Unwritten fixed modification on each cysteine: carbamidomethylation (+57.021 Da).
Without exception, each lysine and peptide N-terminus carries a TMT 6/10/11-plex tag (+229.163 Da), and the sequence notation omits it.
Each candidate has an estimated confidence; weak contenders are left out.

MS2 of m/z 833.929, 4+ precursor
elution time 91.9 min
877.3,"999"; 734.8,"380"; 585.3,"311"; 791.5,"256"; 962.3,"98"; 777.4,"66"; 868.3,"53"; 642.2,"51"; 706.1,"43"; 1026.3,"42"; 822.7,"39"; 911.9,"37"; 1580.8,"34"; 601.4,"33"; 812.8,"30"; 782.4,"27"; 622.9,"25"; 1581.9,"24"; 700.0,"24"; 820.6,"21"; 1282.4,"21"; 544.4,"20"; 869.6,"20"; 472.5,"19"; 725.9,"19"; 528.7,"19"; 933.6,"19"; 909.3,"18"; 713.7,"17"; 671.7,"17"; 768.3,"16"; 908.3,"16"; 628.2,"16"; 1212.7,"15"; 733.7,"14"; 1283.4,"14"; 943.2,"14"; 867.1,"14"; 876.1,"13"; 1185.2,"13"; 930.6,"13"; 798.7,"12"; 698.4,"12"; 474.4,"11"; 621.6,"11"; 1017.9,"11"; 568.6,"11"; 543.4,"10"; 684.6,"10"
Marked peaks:
ion	m/z
y12++	700.0
y15++	820.6
y16++	877.3
y16+++	585.3
y18++	962.3
y19++	1026.3
y23+++	822.7
y26+++	911.9
b3	544.4
b4	601.4
b11	1282.4
b13++	734.8
b14	1580.8
b11 iso1	1283.4
b14 iso1	1581.9
Interpretation: GEQGPP[Oxidation]GPP[Oxidation]GFQGLP[Oxidation]GPSGPAGEVGKP[Oxidation]GER
Match probability: 65%
Close rivals: other (35%)

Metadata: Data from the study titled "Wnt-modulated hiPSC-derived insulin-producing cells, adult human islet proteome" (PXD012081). Species sampled: Homo sapiens. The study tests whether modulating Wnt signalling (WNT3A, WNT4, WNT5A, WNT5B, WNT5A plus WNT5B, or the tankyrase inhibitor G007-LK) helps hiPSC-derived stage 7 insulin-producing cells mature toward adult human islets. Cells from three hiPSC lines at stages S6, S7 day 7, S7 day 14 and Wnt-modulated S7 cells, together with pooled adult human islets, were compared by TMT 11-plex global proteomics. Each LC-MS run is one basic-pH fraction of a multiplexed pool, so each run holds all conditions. Sample details: run type: fraction series; material: hiPSC-derived pancreatic endocrine cells and adult pancreatic islets (mixed in TMT pool); extract: basic pH reversed-phase peptide fraction. The protease used was trypsin. Fragmentation: CID; instrument: Orbitrap Fusion. The fragment scans are low resolution (about ±0.5 m/z).